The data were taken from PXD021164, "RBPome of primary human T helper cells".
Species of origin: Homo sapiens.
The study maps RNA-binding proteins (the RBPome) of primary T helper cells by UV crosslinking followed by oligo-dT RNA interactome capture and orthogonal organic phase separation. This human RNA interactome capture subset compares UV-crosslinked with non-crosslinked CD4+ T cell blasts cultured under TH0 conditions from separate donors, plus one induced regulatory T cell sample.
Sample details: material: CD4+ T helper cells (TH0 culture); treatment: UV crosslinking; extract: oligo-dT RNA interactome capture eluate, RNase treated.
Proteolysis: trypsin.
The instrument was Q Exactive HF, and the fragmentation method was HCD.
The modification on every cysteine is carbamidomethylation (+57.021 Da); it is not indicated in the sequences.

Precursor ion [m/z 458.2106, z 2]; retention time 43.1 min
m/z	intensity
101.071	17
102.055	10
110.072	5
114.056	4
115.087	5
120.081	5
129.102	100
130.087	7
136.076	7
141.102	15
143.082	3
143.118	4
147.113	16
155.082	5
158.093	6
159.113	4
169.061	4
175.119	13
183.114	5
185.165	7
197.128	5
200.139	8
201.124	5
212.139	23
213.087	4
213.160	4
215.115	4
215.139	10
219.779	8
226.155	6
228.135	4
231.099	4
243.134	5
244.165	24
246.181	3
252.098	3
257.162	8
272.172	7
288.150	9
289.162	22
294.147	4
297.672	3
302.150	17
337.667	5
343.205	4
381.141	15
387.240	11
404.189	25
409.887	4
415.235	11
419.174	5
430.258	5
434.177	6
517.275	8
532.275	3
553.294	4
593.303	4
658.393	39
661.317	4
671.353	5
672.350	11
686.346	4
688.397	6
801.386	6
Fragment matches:
101.071	Q immonium
102.055	E immonium
158.093	y1-NH3
175.119	y1
252.098	b3-H2O
289.162	y2
381.141	b4-H2O
404.189	y3
517.275	y4
Interpretation: [-17.0265]-QSAELDNR, probability 0.90
Modified residues: cyclisation to pyroglutamate on the N-terminus | Calculated monoisotopic mass: 914.4094 Da | Mass error: -3.0 ppm | Share of listed intensity explained: 19% | Backbone bonds with an ion: 4 of 7 | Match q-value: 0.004 | Residues whose order the peaks leave open: Q1-E4